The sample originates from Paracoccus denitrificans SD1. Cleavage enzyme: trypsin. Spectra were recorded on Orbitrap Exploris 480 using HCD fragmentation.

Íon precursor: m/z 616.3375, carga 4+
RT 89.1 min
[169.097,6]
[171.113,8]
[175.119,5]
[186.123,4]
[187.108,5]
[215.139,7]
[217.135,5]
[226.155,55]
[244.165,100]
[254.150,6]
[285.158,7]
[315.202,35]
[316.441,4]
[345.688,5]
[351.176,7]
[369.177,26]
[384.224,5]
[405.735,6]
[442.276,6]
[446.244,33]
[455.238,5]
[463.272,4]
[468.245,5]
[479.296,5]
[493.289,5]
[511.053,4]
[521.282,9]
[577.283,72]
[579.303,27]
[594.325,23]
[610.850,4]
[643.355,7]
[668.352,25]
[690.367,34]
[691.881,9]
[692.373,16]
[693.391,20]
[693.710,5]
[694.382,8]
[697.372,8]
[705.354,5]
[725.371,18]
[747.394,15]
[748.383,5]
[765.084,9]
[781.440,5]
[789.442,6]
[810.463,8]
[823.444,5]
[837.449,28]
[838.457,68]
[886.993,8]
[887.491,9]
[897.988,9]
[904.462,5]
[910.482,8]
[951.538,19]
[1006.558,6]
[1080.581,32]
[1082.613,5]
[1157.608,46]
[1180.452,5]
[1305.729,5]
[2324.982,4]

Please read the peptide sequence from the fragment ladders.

Precursor m/z = 616.3375, charge = 4+, neutral mass = 2461.321 Da.

With water plus a proton (19.018) as the starting point, the y ladder from the C-terminus reads:
y2 244.165: +225.147 = a gap (could be K + P, in either order)
y3 315.202: +71.037 = A
y4 446.244: +131.042 = M
y5 577.283: +131.039 = M
y6 690.367: +113.084 = L/I
y7 789.442: +99.075 = V
y8 904.462: +115.020 = D
y? 1157.608: +253.146 = a gap (could be P + R, in either order)
Difference between MH+ and the last y ion: 1304.72 = unidentified residues

b series (read from the N-terminus; start 1.007, a proton):
b2 171.113: +170.106 = a gap (could be A + V, or G + L/I, in either order)
b3 285.158: +114.045 = N
b4 384.224: +99.066 = V
b5 521.282: +137.058 = H
b6 668.352: +147.070 = F
b7 725.371: +57.019 = G
b8 838.457: +113.086 = L/I
b9 951.538: +113.081 = L/I
b10 1080.581: +129.043 = E
b12 1305.729: +225.148 = a gap (could be K + P, in either order)

That gives <gap 170.106>NVHFGLLE<gap 225.148><gap 253.146>DVLMMA<gap 225.147>; these steps do not settle the rest. I and L are not distinguished.

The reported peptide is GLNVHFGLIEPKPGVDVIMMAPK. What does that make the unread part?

GL weighs 170.106, for the gap of 170.106.
PK weighs 225.148, for the gap of 225.148.
PGV weighs 253.143, for the gap of 253.146.
PK weighs 225.148, for the gap of 225.147.
Whole peptide: calculated 2461.323 Da, measured 2461.321.

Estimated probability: 0.99
Annotation:
int(AP): 169.097
b2: 171.113
y2-H2O: 226.155
y2: 244.165
int(PGV): 254.150
b3: 285.158
y3: 315.202
y6++: 345.688
int(NVH): 351.176
int(PGVD): 369.177
b4: 384.224
y4: 446.244
int(HFGL): 455.238
int(PGVDV): 468.245
int(PKPGV): 479.296
a5: 493.289
b5: 521.282
y5: 577.283
y11++: 579.303
int(PKPGVD): 594.325
y12++: 643.355
b6: 668.352
y6: 690.367
y13++: 691.881
y19+++: 693.710
b7: 725.371
y14-H2O++: 747.394
y7: 789.442
a8: 810.463
b16++: 837.449
b8: 838.457
b17++: 886.993
b17++ M+1: 887.491
y17++: 897.988
y8: 904.462
b9: 951.538
b10: 1080.581
y11: 1157.608
b12: 1305.729